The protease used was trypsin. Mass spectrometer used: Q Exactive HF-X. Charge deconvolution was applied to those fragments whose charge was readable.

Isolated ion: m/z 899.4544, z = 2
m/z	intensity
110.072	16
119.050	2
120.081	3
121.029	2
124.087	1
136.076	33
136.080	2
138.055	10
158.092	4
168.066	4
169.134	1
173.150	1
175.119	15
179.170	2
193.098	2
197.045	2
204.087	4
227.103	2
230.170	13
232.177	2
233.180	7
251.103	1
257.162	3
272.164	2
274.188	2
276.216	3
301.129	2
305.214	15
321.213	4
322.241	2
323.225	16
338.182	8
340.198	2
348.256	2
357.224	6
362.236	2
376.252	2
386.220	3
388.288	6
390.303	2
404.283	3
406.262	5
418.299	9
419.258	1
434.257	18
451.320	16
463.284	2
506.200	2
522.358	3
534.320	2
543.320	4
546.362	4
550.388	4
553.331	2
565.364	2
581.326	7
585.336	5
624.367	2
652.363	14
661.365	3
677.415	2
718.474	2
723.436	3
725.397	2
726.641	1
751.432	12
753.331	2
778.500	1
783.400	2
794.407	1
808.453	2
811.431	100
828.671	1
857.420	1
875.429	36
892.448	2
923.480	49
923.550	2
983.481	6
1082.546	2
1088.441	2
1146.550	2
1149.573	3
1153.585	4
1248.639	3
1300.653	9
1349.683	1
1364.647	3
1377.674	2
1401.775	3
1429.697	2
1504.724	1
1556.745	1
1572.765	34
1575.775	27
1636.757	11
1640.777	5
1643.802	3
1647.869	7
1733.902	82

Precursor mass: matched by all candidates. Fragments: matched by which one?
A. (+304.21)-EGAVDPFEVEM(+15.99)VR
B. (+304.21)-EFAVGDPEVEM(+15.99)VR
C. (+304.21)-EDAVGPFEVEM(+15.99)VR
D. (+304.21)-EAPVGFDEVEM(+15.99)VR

B ((+304.21)-EFAVGDPEVEM(+15.99)VR). Matches among the b and y ions: 7 for A, 14 for B, 7 for C and 7 for D.

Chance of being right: 99%
Assignments:
| m/z | ion |
|---|---|
| 175.12 | y1 +R |
| 274.19 | y2 +V |
| 875.43 | y7 |
| 1146.55 | y10 +VGD |
| 1364.65 | y12 +FA |
| 434.26 | b1 +(+304.21)-E |
| 581.33 | b2 +F |
| 652.36 | b3 +A |
| 751.43 | b4 +V |
| 808.45 | b5 +G |
| 923.48 | b6 +D |
| 1149.57 | b8 +PE |
| 1248.64 | b9 +V |
| 1377.67 | b10 +E |
| 158.09 | y1-NH3 |
| 257.16 | y2-NH3 |
| 357.22 | y3-CH4SO |
| 585.34 | y5-CH4SO |
| 811.43 | y7-CH4SO |
| 857.42 | y7-H2O |
| 983.48 | y9-CH4SO |
| 1082.55 | y10-CH4SO |
| 1153.59 | y11-CH4SO |
| 1300.65 | y12-CH4SO |
| 406.26 | a1 |
| 553.33 | a2 |
| 624.37 | a3 |
| 723.44 | a4 |
| 1349.68 | a10 |
| 120.08 | F immonium |
| 305.21 | tag ion |